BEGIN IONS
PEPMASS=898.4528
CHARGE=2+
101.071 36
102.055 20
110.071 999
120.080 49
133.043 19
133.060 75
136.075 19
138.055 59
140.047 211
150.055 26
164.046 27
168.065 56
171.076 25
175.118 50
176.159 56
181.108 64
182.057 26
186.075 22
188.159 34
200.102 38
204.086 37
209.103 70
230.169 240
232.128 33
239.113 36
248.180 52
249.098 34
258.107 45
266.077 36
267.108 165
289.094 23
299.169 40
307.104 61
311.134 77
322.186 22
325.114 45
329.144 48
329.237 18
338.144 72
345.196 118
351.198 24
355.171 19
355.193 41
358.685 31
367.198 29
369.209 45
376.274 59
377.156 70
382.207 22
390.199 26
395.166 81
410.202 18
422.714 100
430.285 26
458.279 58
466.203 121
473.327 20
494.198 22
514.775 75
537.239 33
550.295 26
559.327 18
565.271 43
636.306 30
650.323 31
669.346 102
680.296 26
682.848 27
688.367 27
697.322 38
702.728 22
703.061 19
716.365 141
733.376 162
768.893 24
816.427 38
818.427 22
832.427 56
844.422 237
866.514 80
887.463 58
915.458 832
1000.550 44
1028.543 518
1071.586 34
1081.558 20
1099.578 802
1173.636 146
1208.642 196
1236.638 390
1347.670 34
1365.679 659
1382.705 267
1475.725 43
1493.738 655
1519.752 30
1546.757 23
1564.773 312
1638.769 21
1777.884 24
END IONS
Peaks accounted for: Q immonium = 101.071 | E immonium = 102.055 | H immonium = 110.071 | y1 = 133.060 | internal AH-CO = 181.108 | internal QA = 200.102 | internal AH = 209.103 | tag ion = 230.169 | y2 = 232.128 | internal HE-CO = 239.113 | internal HE-H2O = 249.098 | internal EQ = 258.107 | internal HE = 267.108 | internal QAV = 299.169 | internal EQA-H2O = 311.134 | internal LAH = 322.186 | internal EQA = 329.144 | internal AHE = 338.144 | b1 = 345.196 | internal HEQ-H2O = 377.156 | internal HEQ = 395.166 | a2 = 430.285 | b2 = 458.279 | internal AHEQ = 466.203 | a3 = 559.327 | y6-NH3 = 680.296 | a4 = 688.367 | y6 = 697.322 | b4 = 716.365 | a5 = 816.427 | b13++ = 832.427 | b5 = 844.422 | a6 = 887.463 | b6 = 915.458 | a7 = 1000.550 | b7 = 1028.543 | a8 = 1071.586 | b8 = 1099.578 | a9 = 1208.642 | b9 = 1236.638 | b10-H2O = 1347.670 | b10 = 1365.679 | b11-H2O = 1475.725 | b11 = 1493.738 | b12-H2O = 1546.757 | b12 = 1564.773
Best candidate: [+229.1629]-DLEEQALAHEQAVN
Estimated probability: 0.99
Error: -2.3 ppm | Matched intensity: 75% | Bond coverage: 12 of 13 | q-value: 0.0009 | Protein: Myosin motor domain-containing protein (NEMVEDRAFT_v1g60683, A7RUF8) | Position in protein: 459-472 | Residues whose order the peaks leave open: none

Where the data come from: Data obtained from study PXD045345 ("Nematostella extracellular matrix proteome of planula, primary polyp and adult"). The specimen is from Nematostella vectensis. Sample details: material: decellularized mesoglea (extracellular matrix). Enzyme used for proteolysis: trypsin. Acquisition was done on Q Exactive.